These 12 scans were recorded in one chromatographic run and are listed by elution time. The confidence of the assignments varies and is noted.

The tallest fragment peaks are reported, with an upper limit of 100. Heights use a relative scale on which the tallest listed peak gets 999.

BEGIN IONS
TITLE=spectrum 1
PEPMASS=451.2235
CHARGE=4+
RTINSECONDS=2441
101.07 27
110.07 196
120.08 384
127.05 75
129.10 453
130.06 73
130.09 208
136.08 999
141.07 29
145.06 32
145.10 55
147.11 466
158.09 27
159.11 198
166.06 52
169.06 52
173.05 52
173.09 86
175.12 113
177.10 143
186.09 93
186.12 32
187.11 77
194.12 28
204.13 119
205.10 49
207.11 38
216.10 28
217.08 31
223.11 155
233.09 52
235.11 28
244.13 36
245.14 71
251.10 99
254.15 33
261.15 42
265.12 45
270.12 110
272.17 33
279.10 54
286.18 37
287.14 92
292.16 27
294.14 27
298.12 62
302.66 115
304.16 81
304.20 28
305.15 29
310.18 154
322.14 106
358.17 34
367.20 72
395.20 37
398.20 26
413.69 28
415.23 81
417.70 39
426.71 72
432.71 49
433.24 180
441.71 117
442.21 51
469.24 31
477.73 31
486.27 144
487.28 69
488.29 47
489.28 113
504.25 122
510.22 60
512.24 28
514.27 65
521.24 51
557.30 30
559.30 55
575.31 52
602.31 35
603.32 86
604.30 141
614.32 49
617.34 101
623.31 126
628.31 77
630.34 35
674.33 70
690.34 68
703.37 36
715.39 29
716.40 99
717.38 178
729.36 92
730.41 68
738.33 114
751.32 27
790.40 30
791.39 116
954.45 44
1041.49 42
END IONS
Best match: KTGQAAGFSYTDAN[Deamidated]KNK
Confidence: favoured
Other candidates: KTGQAAGFSYTDANKN[Deamidated]K (outside chance)
Peaks accounted for for the leading candidate:
- y1, 147.11
- y2, 261.15
- y5, 575.31
- y6, 690.34
- y7, 791.39
- y8, 954.45
- y8²⁺, 477.73
- y9, 1041.49
- y9²⁺, 521.24
- b4, 415.23
- b5, 486.27
- b6, 557.30
- b7, 614.32
- y1-H2O, 129.10
- y1-NH3, 130.09
- y2-NH3, 244.13
- y9-H2O²⁺, 512.24
- b4-NH3, 398.20
- b5-NH3, 469.24
- internal N[Deamidated]KN, 358.17
- imm Q, 101.07
- imm F, 120.08
- imm Y, 136.08

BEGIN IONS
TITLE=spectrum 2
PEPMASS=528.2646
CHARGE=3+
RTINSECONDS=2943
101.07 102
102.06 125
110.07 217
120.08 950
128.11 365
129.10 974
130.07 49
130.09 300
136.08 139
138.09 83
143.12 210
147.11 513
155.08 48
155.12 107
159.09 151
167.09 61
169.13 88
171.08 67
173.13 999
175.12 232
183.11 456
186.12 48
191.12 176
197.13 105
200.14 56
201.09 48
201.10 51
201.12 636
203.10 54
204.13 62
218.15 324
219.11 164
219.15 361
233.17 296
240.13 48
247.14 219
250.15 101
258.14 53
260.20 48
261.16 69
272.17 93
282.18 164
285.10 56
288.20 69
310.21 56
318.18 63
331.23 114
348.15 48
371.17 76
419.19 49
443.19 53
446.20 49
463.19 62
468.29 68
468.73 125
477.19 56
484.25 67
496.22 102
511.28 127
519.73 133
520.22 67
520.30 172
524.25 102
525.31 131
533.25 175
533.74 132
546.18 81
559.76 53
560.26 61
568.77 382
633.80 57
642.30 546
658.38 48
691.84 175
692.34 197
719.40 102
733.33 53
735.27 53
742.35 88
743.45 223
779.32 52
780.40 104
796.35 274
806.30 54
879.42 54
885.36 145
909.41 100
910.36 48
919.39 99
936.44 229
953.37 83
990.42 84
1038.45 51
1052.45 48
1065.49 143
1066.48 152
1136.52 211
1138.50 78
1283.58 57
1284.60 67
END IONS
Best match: VTVFAEGC[Carbamidomethyl]H[Carbamidomethyl]GHLAK
Confidence: probable
Modified residues: carbamidomethylation on C8 and carbamidomethylation on H9; Precursor error: -0.1 ppm; Share of listed intensity explained: 62%; Bond coverage: 13 of 13; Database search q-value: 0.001
Peaks accounted for:
- y1, 147.11
- y2, 218.15
- y3, 331.23
- y4, 468.29
- y5, 525.31
- y6, 719.40
- y7, 879.42
- y8, 936.44
- y8²⁺, 468.73
- y9, 1065.49
- y9²⁺, 533.25
- y10, 1136.52
- y10²⁺, 568.77
- y11, 1283.58
- y11²⁺, 642.30
- y12²⁺, 691.84
- y13²⁺, 742.35
- b2, 201.12
- y1-H2O, 129.10
- y1-NH3, 130.09
- y2-H2O, 200.14
- y9-H2O²⁺, 524.25
- y10-H2O²⁺, 559.76
- b2-H2O, 183.11
- b3-H2O, 282.18
- a2, 173.13
- internal FA-CO, 191.12
- internal AE, 201.09
- internal FA, 219.11
- internal VF-CO, 219.15
- internal VF, 247.14
- internal VFA, 318.18
- internal FAE, 348.15
- imm E, 102.06
- imm H, 110.07
- imm F, 120.08
- y10-H2O²⁺+i, 560.26
- y12²⁺+i, 692.34

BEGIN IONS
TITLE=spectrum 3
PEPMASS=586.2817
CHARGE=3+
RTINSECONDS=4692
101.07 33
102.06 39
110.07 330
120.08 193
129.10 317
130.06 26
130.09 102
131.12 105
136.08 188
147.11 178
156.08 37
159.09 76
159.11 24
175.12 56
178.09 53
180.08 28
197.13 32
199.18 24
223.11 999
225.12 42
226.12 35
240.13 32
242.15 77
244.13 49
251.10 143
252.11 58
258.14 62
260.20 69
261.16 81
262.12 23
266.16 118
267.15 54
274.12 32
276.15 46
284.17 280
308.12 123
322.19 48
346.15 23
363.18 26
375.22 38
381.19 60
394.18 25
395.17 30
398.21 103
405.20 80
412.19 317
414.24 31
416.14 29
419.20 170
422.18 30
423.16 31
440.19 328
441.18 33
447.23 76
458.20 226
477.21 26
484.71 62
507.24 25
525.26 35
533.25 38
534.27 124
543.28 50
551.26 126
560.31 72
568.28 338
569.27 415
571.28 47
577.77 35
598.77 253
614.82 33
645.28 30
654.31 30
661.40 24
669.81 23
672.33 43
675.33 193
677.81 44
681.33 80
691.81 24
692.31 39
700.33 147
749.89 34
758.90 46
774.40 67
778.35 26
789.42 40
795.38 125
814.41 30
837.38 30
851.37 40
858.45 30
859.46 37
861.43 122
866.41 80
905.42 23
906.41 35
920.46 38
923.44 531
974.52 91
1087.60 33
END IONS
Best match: [Formyl]-RKEEEHMIDWVEK
Confidence: uncertain
Other candidates: RK[Formyl]EEEHMIDWVEK (outside chance)
Peaks accounted for for the leading candidate:
- y1, 147.11
- y2, 276.15
- y3, 375.22
- y6, 789.42
- y7, 920.46
- b4, 571.28
- b5, 700.33
- b6, 837.38
- b6²⁺, 419.20
- b7²⁺, 484.71
- b9²⁺, 598.77
- b10²⁺, 691.81
- y1-H2O, 129.10
- y1-NH3, 130.09
- y2-H2O, 258.14
- y12-NH3²⁺, 778.35
- a5, 672.33
- imm E, 102.06
- imm H, 110.07
- imm W, 159.09
- b10²⁺+i, 692.31

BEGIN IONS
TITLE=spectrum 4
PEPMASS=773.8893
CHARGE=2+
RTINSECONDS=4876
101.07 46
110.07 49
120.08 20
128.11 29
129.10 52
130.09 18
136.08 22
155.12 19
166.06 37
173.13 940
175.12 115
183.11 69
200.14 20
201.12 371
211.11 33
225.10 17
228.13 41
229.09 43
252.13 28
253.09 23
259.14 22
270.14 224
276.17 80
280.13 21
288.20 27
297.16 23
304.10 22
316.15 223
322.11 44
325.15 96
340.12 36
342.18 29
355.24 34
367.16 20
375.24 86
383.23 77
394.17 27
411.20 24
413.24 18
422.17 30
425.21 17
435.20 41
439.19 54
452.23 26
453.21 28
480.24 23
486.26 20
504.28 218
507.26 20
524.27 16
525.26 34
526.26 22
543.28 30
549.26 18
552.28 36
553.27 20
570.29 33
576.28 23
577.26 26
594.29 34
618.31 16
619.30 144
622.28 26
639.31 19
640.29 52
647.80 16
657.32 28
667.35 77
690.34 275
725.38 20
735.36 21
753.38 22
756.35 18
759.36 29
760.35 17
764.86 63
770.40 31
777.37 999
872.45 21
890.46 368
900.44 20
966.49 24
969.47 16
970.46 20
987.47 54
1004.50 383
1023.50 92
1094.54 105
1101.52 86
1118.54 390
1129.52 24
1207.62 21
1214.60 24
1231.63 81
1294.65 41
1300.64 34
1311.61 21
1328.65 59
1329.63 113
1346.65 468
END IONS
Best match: TVS[Formyl]LNNLSADEVTR
Confidence: probable
Modified residues: formylation on S3; Precursor error: +0.4 ppm; Share of listed intensity explained: 73%; Bond coverage: 12 of 13; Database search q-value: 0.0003
Peaks accounted for:
- y1, 175.12
- y2, 276.17
- y3, 375.24
- y4, 504.28
- y5, 619.30
- y6, 690.34
- y7, 777.37
- y8, 890.46
- y9, 1004.50
- y10, 1118.54
- y11, 1231.63
- y12, 1346.65
- b2, 201.12
- b3, 316.15
- b5, 543.28
- b6, 657.32
- b7, 770.40
- y2-NH3, 259.14
- y4-H2O, 486.26
- y7-H2O, 759.36
- y7-NH3, 760.35
- y8-H2O, 872.45
- y9-NH3, 987.47
- y10-NH3, 1101.52
- y11-NH3, 1214.60
- y12-H2O, 1328.65
- y12-NH3, 1329.63
- b2-H2O, 183.11
- b5-H2O, 525.26
- b6-H2O, 639.31
- b6-NH3, 640.29
- b7-NH3, 753.38
- a2, 173.13
- internal LN-CO, 200.14
- internal LN, 228.13
- internal NN, 229.09
- internal LNN, 342.18

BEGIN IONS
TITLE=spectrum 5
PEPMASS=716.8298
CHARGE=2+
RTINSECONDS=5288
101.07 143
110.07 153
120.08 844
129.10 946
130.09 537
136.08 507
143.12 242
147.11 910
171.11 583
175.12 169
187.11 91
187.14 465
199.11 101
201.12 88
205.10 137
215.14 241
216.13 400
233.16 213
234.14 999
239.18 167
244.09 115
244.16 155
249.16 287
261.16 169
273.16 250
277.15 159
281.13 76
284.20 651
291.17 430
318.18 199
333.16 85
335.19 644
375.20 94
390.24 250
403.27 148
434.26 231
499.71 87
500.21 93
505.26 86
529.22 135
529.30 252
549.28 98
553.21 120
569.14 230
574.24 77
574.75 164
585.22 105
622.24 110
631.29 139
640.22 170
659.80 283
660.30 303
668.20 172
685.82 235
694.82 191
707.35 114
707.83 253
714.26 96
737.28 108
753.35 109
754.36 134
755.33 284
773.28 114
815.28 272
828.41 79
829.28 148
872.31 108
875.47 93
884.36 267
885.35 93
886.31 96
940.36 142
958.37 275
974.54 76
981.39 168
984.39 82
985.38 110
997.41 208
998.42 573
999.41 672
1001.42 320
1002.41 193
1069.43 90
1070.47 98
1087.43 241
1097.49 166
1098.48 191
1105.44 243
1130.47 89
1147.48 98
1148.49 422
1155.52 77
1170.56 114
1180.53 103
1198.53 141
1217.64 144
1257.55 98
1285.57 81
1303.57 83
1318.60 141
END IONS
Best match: IGIFGQDEDVTSK and an aluminium ion in place of three protons (+23.958 Da), position not fixed by the fragments
Confidence: probable
Peaks accounted for:
- y1, 147.11
- y2, 234.14
- y3, 335.19
- y4, 434.26
- y5, 549.28
- y9, 1002.41
- y12²⁺, 660.30
- b2, 171.11
- b3, 284.20
- b7, 755.33
- b8, 884.36
- b9, 999.41
- b10, 1098.48
- y1-H2O, 129.10
- y1-NH3, 130.09
- y2-H2O, 216.13
- y9-H2O, 984.39
- y9-NH3, 985.38
- b9-H2O, 981.39
- a2, 143.12
- a10, 1070.47
- parent-H2O²⁺, 707.83
- internal GIF, 318.18
- internal FGQ, 333.16
- internal GIFG, 375.20
- imm Q, 101.07
- imm F, 120.08

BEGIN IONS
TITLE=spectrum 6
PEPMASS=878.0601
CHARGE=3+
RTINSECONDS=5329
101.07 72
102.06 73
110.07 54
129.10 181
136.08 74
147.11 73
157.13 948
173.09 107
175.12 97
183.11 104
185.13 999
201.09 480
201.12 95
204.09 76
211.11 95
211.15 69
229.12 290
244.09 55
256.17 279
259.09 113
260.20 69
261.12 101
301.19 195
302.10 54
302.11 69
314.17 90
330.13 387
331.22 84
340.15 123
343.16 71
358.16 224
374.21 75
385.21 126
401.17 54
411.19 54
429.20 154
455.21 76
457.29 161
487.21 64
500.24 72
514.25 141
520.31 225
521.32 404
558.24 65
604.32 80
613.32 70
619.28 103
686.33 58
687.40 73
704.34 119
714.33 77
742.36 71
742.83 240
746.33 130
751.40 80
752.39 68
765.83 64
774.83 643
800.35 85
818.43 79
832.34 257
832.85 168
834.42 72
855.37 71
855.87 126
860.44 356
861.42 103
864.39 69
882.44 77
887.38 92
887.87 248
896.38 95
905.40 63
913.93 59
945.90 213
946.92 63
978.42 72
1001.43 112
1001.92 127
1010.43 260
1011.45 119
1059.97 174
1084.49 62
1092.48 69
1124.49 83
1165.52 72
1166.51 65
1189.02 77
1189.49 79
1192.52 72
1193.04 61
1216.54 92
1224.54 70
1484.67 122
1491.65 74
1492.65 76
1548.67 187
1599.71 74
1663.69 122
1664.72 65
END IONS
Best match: ALAEEVEVQDGPNDD[Dehydrated]GEMFM[Oxidation]RPGK
Confidence: uncertain
Other candidates: ALAEEVEVQDGPNDDGE[Dehydrated]MFM[Oxidation]RPGK (outside chance); ALAEEVEVQDGPND[Dehydrated]DGEMFM[Oxidation]RPGK (outside chance)
Peaks accounted for for the leading candidate:
- y1, 147.11
- y3, 301.19
- y4, 457.29
- y5, 604.32
- y6, 751.40
- y7, 882.44
- y10, 1165.52
- y13, 1491.65
- y13²⁺, 746.33
- y14, 1548.67
- y14²⁺, 774.83
- y15, 1663.69
- y15²⁺, 832.34
- y16²⁺, 896.38
- y17²⁺, 945.90
- y18²⁺, 1010.43
- y19²⁺, 1059.97
- y20²⁺, 1124.49
- y21²⁺, 1189.02
- y22²⁺, 1224.54
- b2, 185.13
- b3, 256.17
- b4, 385.21
- b5, 514.25
- b6, 613.32
- b7, 742.36
- b21²⁺, 1166.51
- y1-H2O, 129.10
- y6-CH4SO, 687.40
- y13-CH4SO²⁺, 714.33
- y14-CH4SO, 1484.67
- y14-CH4SO²⁺, 742.83
- y14-H2O²⁺, 765.83
- y15-CH4SO²⁺, 800.35
- y16-H2O²⁺, 887.38
- y16-NH3²⁺, 887.87
- y18-H2O²⁺, 1001.43
- y18-NH3²⁺, 1001.92
- a2, 157.13
- internal AE-CO, 173.09
- internal AE, 201.09
- internal EV-CO, 201.12
- internal EV-H2O, 211.11
- internal EV, 229.12
- internal QD, 244.09
- internal EE, 259.09
- internal LAE, 314.17
- internal AEE, 330.13
- internal EEV-H2O, 340.15
- internal VQD, 343.16
- internal EEV, 358.16
- internal AEEV, 429.20
- internal EEVE, 487.21
- imm Q, 101.07
- imm E, 102.06
- y13+i, 1492.65

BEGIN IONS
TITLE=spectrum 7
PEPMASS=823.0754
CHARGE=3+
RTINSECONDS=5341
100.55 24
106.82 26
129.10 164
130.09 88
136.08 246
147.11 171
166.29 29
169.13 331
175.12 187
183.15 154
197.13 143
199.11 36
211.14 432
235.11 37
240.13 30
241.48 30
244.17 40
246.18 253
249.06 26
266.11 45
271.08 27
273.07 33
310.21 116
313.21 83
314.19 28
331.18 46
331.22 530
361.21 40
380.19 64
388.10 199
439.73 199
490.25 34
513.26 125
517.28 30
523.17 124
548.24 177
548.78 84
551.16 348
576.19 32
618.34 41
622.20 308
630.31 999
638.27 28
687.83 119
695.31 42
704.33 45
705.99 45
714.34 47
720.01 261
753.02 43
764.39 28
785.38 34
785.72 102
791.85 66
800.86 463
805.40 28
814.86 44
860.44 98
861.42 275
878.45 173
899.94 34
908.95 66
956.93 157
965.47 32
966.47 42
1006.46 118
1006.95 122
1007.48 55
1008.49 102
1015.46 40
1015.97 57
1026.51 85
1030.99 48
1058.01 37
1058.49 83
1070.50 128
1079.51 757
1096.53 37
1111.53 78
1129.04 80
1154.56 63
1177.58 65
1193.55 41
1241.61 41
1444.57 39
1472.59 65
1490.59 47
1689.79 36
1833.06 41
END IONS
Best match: IPVPEDKYTALVDQEEKEDVK, carrying a sodium ion in place of a proton (+21.982 Da) at an undetermined site
Confidence: probable
Peaks accounted for:
- y1, 147.11
- y2, 246.18
- y3, 361.21
- y4, 490.25
- y5, 618.34
- y15²⁺, 908.95
- y16²⁺, 966.47
- y17²⁺, 1030.99
- y18²⁺, 1079.51
- y18³⁺, 720.01
- y19²⁺, 1129.04
- y20²⁺, 1177.58
- b2, 211.14
- b3, 310.21
- b19²⁺, 1111.53
- y1-H2O, 129.10
- y1-NH3, 130.09
- y12-NH3²⁺, 704.33
- y15-H2O²⁺, 899.94
- y18-H2O²⁺, 1070.50
- b9-NH3, 1026.51
- b9-H2O²⁺, 513.26
- b10-H2O²⁺, 548.78
- a2, 183.15
- imm Y, 136.08

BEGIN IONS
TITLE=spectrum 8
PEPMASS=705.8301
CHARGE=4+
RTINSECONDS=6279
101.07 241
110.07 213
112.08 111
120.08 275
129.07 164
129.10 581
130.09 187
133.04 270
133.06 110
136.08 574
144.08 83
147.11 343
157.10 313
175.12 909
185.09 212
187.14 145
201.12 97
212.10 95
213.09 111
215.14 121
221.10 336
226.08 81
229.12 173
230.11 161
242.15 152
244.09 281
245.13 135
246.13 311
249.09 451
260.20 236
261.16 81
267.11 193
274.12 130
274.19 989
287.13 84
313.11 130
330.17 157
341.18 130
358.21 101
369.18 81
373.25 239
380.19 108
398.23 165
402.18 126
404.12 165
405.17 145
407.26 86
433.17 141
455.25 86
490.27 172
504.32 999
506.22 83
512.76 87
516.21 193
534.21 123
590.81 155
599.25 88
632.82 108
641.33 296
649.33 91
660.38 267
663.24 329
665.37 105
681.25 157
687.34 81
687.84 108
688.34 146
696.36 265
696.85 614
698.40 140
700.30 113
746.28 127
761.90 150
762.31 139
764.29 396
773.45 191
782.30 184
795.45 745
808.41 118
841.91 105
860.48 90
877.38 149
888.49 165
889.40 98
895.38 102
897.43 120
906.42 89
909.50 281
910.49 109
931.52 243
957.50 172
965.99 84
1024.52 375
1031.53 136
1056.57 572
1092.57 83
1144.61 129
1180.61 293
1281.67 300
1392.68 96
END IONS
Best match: M[Oxidation]TPS[Formyl]GYTLDQC[Carbamidomethyl]IQTGVDNPGHPFIK
Confidence: favoured
Other candidates: M[Oxidation]TPSGYT[Formyl]LDQC[Carbamidomethyl]IQTGVDNPGHPFIK (outside chance)
Peaks accounted for for the leading candidate:
- y1, 147.11
- y2, 260.20
- y3, 407.26
- y4, 504.32
- y6, 698.40
- y7, 795.45
- y7²⁺, 398.23
- y8, 909.50
- y8²⁺, 455.25
- y9, 1024.52
- y9²⁺, 512.76
- y11, 1180.61
- y11²⁺, 590.81
- y12, 1281.67
- y12²⁺, 641.33
- y14²⁺, 761.90
- y15²⁺, 841.91
- b2, 249.09
- b6, 681.25
- b7, 782.30
- b8, 895.38
- y1-H2O, 129.10
- y1-NH3, 130.09
- y12-NH3²⁺, 632.82
- y13-NH3, 1392.68
- y13-H2O²⁺, 696.36
- y13-NH3²⁺, 696.85
- y16-NH3²⁺, 897.43
- b2-CH4SO, 185.09
- b6-H2O, 663.24
- b7-H2O, 764.29
- b8-H2O, 877.38
- a2, 221.10
- internal GV, 157.10
- internal TL-CO, 187.14
- internal LD-CO, 201.12
- internal NP, 212.10
- internal PS[Formyl], 213.09
- internal TL, 215.14
- internal LD, 229.12
- internal QT, 230.11
- internal IQ, 242.15
- internal DQ, 244.09
- internal PF, 245.13
- internal C[Carbamidomethyl]I-CO, 246.13
- internal FI, 261.16
- internal C[Carbamidomethyl]I, 274.12
- internal QTG, 287.13
- internal TLD, 330.17
- internal PFI, 358.21
- internal QC[Carbamidomethyl]I, 402.18
- internal DQC[Carbamidomethyl], 404.12
- internal PS[Formyl]GY, 433.17
- imm Q, 101.07
- imm H, 110.07
- imm F, 120.08
- imm C(cam), 133.04
- imm Y, 136.08

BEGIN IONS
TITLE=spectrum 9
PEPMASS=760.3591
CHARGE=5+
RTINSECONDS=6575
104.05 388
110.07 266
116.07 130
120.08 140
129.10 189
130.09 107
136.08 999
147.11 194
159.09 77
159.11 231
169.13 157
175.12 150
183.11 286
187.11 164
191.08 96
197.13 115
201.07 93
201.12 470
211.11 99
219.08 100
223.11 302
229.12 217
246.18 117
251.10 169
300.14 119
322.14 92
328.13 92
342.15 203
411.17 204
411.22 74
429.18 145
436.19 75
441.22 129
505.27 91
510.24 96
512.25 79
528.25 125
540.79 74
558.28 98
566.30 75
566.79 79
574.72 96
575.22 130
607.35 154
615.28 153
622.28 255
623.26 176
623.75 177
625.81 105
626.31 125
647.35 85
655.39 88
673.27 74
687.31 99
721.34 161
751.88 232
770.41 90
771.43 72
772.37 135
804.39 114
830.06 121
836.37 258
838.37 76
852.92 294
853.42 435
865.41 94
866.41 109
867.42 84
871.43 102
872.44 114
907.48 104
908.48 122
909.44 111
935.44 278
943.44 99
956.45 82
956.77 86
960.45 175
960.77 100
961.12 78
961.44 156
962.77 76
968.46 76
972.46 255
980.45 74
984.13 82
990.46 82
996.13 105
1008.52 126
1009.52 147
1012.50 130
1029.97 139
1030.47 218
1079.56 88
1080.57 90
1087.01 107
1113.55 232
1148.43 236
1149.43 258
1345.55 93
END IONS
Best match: EVMSVPYASTNLEW[Oxidation]LHGC[Carbamidomethyl]PPPYHTFEEPTYVK selected as M+3
Confidence: uncertain
Other candidates: EVMSVP[Oxidation]YASTNLEWLHGC[Carbamidomethyl]PPPYHTFEEPTYVK selected as M+3 (outside chance)
Peaks accounted for for the leading candidate:
- y1, 147.11
- y2, 246.18
- y5, 607.35
- y8, 1012.50
- y9, 1113.55
- y10²⁺, 625.81
- y13²⁺, 804.39
- y14²⁺, 852.92
- y16²⁺, 961.44
- y17²⁺, 1029.97
- b2, 229.12
- y1-H2O, 129.10
- y1-NH3, 130.09
- b2-H2O, 211.11
- b3-H2O, 342.15
- b4-H2O, 429.18
- b5-H2O, 528.25
- a2, 201.12
- internal YAS, 322.14
- imm M, 104.05
- imm H, 110.07
- imm F, 120.08
- imm Y, 136.08
- imm W, 159.09
- y10²⁺+i, 626.31
- y14²⁺+i, 853.42
- y17²⁺+i, 1030.47

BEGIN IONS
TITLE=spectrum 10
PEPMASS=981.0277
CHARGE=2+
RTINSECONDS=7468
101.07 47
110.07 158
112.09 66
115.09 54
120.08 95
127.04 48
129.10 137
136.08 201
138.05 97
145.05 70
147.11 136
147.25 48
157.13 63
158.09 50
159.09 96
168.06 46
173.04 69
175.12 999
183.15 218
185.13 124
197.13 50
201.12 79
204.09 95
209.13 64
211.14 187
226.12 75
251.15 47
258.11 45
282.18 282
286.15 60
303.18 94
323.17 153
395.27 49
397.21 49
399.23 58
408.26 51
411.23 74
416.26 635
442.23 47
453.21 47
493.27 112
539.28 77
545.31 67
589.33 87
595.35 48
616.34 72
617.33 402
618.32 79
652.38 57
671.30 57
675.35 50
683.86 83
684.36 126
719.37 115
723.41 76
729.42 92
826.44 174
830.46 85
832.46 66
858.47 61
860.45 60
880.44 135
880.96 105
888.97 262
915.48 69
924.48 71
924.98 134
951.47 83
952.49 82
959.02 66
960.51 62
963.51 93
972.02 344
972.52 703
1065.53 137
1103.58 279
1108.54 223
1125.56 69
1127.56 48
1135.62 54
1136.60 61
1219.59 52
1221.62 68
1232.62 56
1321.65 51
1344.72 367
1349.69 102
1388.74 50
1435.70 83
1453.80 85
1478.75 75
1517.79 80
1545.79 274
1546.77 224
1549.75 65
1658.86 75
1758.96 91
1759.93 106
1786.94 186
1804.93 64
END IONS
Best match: unknown

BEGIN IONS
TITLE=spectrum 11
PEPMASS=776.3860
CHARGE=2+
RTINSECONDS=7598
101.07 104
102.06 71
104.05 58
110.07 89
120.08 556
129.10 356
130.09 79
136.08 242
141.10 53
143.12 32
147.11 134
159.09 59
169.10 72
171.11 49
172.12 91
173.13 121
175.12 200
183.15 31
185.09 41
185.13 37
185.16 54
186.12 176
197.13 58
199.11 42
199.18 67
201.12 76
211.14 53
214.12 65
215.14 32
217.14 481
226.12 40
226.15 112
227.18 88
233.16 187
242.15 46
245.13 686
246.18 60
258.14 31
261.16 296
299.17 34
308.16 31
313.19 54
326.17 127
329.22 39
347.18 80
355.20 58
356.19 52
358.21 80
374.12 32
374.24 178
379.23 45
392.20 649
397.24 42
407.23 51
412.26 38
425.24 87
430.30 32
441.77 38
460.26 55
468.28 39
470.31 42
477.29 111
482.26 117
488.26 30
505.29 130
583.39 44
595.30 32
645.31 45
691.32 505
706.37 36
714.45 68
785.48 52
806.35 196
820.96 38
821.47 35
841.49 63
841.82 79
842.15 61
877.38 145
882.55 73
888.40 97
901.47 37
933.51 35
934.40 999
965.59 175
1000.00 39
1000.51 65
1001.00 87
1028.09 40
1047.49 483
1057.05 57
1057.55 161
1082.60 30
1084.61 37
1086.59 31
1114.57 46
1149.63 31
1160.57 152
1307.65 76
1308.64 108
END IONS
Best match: MLFLLGADGGC[Carbamidomethyl]IT[Formyl]R
Confidence: favoured
Peaks accounted for:
- y1, 175.12
- y6, 691.32
- y7, 806.35
- y8, 877.38
- y9, 934.40
- y10, 1047.49
- y11, 1160.57
- y12, 1307.65
- b2, 245.13
- b3, 392.20
- b4, 505.29
- y12-H2O²⁺, 645.31
- a2, 217.14
- a4, 477.29
- internal LG-CO, 143.12
- internal LG, 171.11
- internal LL-CO, 199.18
- internal LL, 227.18
- internal LF-CO, 233.16
- internal LGA, 242.15
- internal LF, 261.16
- internal LFL, 374.24
- imm M, 104.05
- imm F, 120.08

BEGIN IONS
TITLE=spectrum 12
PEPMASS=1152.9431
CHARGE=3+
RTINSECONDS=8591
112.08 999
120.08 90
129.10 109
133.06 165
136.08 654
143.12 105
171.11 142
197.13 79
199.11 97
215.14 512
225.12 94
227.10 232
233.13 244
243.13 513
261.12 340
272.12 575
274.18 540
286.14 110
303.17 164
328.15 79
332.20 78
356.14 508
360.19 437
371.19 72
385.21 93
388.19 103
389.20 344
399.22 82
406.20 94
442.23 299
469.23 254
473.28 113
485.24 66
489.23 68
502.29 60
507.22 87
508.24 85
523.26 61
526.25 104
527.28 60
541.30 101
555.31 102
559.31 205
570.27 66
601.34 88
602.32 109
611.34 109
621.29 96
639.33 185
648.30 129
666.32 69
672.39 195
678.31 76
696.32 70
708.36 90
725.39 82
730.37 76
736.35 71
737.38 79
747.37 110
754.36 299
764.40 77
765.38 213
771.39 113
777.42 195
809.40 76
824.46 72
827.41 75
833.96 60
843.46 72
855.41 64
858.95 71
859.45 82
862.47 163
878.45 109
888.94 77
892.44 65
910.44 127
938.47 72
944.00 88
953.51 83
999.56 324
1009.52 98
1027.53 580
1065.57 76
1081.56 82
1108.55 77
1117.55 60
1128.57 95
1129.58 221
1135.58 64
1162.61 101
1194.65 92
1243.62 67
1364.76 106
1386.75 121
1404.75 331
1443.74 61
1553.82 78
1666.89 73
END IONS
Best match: EIYPYVIQELRPTLNELGISTPEELGLDK[Formyl]V
Confidence: uncertain
Peaks accounted for:
- y2, 274.18
- y3, 389.20
- y4, 502.29
- y5, 559.31
- y6, 672.39
- y9, 1027.53
- y10, 1128.57
- b2, 243.13
- b3, 406.20
- b5, 666.32
- b6, 765.38
- b7, 878.45
- b9, 1135.58
- b11, 1404.75
- y3-H2O, 371.19
- y5-H2O, 541.30
- y9-H2O, 1009.52
- b2-H2O, 225.12
- b3-H2O, 388.19
- b4-H2O, 485.24
- b5-H2O, 648.30
- b6-H2O, 747.37
- b9-H2O, 1117.55
- b11-H2O, 1386.75
- a2, 215.14
- a6, 737.38
- internal STP, 286.14
- internal TPE, 328.15
- internal PEE, 356.14
- internal PYV, 360.19
- internal LDK[Formyl], 385.21
- internal ISTP, 399.22
- internal GLDK[Formyl], 442.23
- internal PEEL, 469.23
- internal PYVI, 473.28
- internal YPYV, 523.26
- internal PEELG, 526.25
- internal PYVIQ, 601.34
- internal PYVIQE, 730.37
- imm Y, 136.08

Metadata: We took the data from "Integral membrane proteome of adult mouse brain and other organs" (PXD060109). Species: Mus musculus. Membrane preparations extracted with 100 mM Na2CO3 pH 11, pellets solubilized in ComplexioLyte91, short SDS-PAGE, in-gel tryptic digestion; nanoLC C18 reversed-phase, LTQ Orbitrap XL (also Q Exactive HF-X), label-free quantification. Digestion enzyme: trypsin.